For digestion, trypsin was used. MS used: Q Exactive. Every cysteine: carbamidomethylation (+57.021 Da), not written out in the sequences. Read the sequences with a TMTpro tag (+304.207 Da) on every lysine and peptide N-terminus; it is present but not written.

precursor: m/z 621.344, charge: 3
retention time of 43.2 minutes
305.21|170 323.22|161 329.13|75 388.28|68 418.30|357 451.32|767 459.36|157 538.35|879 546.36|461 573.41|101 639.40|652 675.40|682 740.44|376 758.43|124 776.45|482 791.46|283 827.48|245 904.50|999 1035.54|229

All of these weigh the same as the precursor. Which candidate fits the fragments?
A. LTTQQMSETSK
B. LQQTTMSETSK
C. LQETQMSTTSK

Option C, LQETQMSTTSK.

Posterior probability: 99%
Peak identities: 305.21 is cleaved tag | 418.30 is b1+ | 451.32 is y1+ | 538.35 is y2+ | 546.36 is b2+ | 639.40 is y3+ | 675.40 is b3+ | 740.44 is y4+ | 758.43 is b4-H2O+ | 776.45 is b4+ | 827.48 is y5+ | 904.50 is b5+ | 1035.54 is b6+